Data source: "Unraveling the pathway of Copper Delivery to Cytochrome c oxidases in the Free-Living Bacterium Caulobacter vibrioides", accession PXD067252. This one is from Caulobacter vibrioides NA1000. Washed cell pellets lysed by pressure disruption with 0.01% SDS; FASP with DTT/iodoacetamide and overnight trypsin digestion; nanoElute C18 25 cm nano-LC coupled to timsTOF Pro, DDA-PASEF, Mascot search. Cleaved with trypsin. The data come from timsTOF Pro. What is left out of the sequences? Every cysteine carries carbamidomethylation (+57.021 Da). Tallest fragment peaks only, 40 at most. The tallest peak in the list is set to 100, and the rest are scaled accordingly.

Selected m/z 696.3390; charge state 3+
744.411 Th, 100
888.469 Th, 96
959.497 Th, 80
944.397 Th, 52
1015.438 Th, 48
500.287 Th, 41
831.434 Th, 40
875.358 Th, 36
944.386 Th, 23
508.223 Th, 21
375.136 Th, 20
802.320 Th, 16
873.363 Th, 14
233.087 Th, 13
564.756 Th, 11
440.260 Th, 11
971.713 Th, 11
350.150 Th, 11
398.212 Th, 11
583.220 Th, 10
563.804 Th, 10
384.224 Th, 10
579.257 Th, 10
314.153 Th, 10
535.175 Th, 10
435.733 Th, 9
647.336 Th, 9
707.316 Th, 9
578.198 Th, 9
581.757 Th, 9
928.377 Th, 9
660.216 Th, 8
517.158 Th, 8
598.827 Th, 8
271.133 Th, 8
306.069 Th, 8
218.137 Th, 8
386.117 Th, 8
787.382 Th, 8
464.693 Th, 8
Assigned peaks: 744.411 is y6; 888.469 is y8; 959.497 is y9; 944.397 is b9; 1015.438 is b10; 500.287 is y4; 831.434 is y7; 375.136 is b3; 802.320 is b7; 873.363 is b8; 563.804 is y11-NH3++; 435.733 is y8-H2O++; 517.158 is b4-H2O; 598.827 is y12-H2O++
Peptide call: MNECPLGAAALAGSPFPIDR
Confidence: very high, 99%
Alternative assignments: none
Modified residues: only the fixed ones; Chemical formula: C90H143N25O28S2; Precursor error: -1.2 ppm; Explained intensity: 65%; Bond coverage: 10 of 19; Protein: Argininosuccinate lyase (argH, Q9A683); Taxon: Caulobacter vibrioides